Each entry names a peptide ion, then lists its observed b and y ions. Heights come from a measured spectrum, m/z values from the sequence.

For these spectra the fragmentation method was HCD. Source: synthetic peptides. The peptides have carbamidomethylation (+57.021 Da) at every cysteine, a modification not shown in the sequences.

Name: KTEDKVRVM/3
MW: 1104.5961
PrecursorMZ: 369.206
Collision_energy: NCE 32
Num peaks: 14
150.06 14 y1
230.15 2 b2
249.13 7 y2
316.70 5 y5++
374.21 12 y6++
405.23 55 y3
429.25 3 b7++
438.73 4 y7++
474.22 7 b4
489.26 20 y8++
504.30 100 y4
632.39 34 y5
747.42 43 y6
876.46 6 y7

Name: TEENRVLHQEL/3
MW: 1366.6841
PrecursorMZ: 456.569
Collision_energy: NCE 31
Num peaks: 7
132.10 93 y1
231.10 100 b2
490.25 40 b8++
554.28 28 b9++
569.30 51 y9++
633.83 63 y10++
842.44 42 b7

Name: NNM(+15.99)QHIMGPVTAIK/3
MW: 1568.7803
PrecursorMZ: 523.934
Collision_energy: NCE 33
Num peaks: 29
147.11 48 y1
216.64 2 y4++
229.09 13 b2
260.20 20 y2
314.71 37 y6++
321.13 8 b5++
331.23 17 y3
343.22 12 y7++
376.13 5 b3
377.67 4 b6++
408.74 3 y8++
432.28 45 y4
471.70 3 b8++
504.19 1 b4
531.35 21 y5
533.81 18 y10++
569.76 2 b10++
597.84 5 y11++
628.40 35 y6
641.25 20 b5
671.35 29 y12++
685.42 100 y7
712.34 4 b13++
728.38 16 y13++
754.33 4 b6
816.46 69 y8
929.55 22 y9
942.39 3 b8
1066.61 6 y10

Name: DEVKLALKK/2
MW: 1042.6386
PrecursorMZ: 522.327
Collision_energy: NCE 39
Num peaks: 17
147.11 99 y1
245.08 100 b2
275.21 33 y2
344.15 15 b3
350.76 7 y6++
388.29 18 y3
400.29 18 y7++
459.33 24 y4
464.81 6 y8++
472.24 7 b4
572.41 46 y5
585.32 22 b5
656.36 28 b6
700.51 41 y6
769.45 12 b7
799.58 25 y7
928.62 2 y8

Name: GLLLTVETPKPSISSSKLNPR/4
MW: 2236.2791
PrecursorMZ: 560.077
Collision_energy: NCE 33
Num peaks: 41
171.11 51 b2
175.12 2 y1
272.17 9 y2
284.20 53 b3
314.20 4 y5++
357.72 5 y6++
386.21 11 y3
395.89 1 y11+++
397.28 2 b4
401.23 8 y7++
438.59 1 y12+++
444.75 12 y8++
470.94 3 y13+++
499.30 30 y4
501.29 2 y9++
504.62 18 y14+++
544.81 3 y10++
547.64 10 y15+++
580.66 36 y16+++
593.33 68 y11++
614.34 100 y17+++
627.39 9 y5
652.04 50 y18+++
657.38 16 y12++
688.40 1 b20+++
689.73 13 y19+++
705.91 78 y13++
714.43 10 y6
726.44 1 b7
756.43 45 y14++
801.46 14 y7
820.95 58 y15++
870.49 31 y16++
888.49 20 y8
921.01 40 y17++
977.55 3 y18++
1001.57 3 y9
1088.61 2 y10
1185.66 38 y11
1313.75 2 y12
1410.81 3 y13

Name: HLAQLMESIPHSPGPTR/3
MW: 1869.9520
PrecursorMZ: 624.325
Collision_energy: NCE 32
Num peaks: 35
175.12 7 y1
251.15 46 b2
322.19 5 b3
347.69 4 b6++
373.22 1 y3
376.20 10 y7++
412.21 4 b7++
424.72 49 y8++
430.24 3 y4
450.25 10 b4
455.73 3 b8++
481.26 1 y9++
512.27 1 b9++
524.78 2 y10++
527.29 47 y5
563.33 23 b5
589.30 3 y11++
614.33 42 y6
629.32 4 b11++
654.82 3 y12++
672.84 4 b12++
694.37 12 b6
711.36 4 y13++
751.38 16 y7
775.39 3 y14++
810.91 15 y15++
823.41 12 b7
848.44 100 y8
910.45 17 b8
961.52 4 y9
1023.53 8 b9
1048.55 7 y10
1177.60 7 y11
1308.64 5 y12
1421.72 3 y13

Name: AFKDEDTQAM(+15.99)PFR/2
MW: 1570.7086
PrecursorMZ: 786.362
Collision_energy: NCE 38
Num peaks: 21
175.12 47 y1
219.11 17 b2
322.19 8 y2
347.21 4 b3
419.24 100 y3
462.23 33 b4
566.28 16 y4
591.28 10 b5
637.31 23 y5
677.31 15 y11++
699.31 2 b12++
706.30 7 b6
765.37 13 y6
807.35 3 b7
866.42 23 y7
935.41 4 b8
981.45 15 y8
1006.45 2 b9
1110.49 17 y9
1225.52 31 y10
1353.61 6 y11

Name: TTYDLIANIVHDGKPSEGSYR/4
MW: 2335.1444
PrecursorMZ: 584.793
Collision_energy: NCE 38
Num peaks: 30
203.10 47 b2
398.19 18 y7++
411.53 7 y11+++
425.21 4 y3
444.55 3 y12+++
481.19 7 b4
482.24 28 y4
482.24 28 y13+++
490.74 4 y9++
520.26 3 y14+++
543.94 6 y15+++
548.26 11 y10++
581.63 4 y16+++
594.28 4 b5
611.28 11 y5
616.79 68 y11++
666.32 36 y12++
698.31 21 y6
722.86 10 y13++
779.88 22 y14++
795.36 100 y7
815.40 56 y15++
871.94 18 y16++
923.46 6 y8
928.49 5 y17++
980.48 42 y9
986.00 5 y18++
1095.51 30 y10
1232.57 32 y11
1331.63 11 y12

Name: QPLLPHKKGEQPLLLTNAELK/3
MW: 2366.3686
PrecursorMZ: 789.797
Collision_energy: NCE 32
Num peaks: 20
147.11 60 y1
226.12 17 b2
260.20 61 y2
339.20 21 b3
389.24 14 y3
452.29 10 b4
460.28 18 y4
556.34 28 y10++
564.83 29 b10++
574.32 23 y5
675.37 63 y6
777.45 11 y14++
788.45 74 y7
841.50 22 y15++
901.54 79 y8
910.03 13 y16++
958.55 81 y17++
1014.62 26 y9
1111.67 100 y10
1425.79 24 y13

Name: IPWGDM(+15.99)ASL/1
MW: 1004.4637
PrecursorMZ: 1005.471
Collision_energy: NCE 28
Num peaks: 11
211.14 16 b2
397.22 19 b3
437.21 2 y4
454.24 7 b4
569.27 23 b5
609.25 6 y6
716.31 21 b6
787.34 33 b7
795.33 19 y7
874.38 25 b8
892.39 100 y8

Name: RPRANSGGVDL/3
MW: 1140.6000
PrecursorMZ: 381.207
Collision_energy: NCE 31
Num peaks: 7
132.10 60 y1
247.13 22 y2
370.20 11 b7++
398.71 95 b8++
448.25 12 b9++
505.76 100 b10++
796.42 16 b8